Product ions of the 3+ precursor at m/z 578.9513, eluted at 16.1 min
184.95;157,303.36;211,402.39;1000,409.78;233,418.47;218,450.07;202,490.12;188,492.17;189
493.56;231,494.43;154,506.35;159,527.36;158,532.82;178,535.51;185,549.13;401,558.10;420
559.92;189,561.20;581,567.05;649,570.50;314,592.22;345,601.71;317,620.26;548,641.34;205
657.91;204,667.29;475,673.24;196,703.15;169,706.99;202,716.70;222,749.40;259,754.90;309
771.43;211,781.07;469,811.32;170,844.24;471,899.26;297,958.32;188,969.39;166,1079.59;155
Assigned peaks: 303.36 (y2+ +QR), 402.39 (y3+ +V), 620.26 (y5+ +SM), 749.40 (y6+ +E), 754.90 (y13++), 811.32 (y14++ +L), 450.07 (b8++), 558.10 (b10++ +SE), 601.71 (b11++ +S), 667.29 (b12++ +M), 716.70 (b13++ +V), 781.07 (b14++ +Q), 409.78 (y7-H2O++)
Sequence: LLKNEDGESESMVQR (prob. 99%)
PTMs: none | Calculated monoisotopic mass: 1733.8254 Da | Precursor mass error: +3.8 ppm | Intensity explained: 42% | Cleavages seen: 9 of 14 | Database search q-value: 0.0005 | Protein match: Mannose-1-phosphate guanylyltransferase (C8U37_10250, A0A2T5IQ47) | Protein positions: 29-43 | Precursor neutral mass: 1733.832 Da

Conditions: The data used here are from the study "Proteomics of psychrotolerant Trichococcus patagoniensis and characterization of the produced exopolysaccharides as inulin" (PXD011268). The biological source of the sample is Trichococcus patagoniensis. The sample: strain: DSM 18806T; material: cells; treatment: growth at 30 °C; extract: French press lysate, in-gel tryptic digest; fraction: gel slice b. Proteins were proteolysed with trypsin. The measurements used LTQ Orbitrap as the mass spectrometer and CID for fragmentation. Fragment tolerance: 0.5 m/z.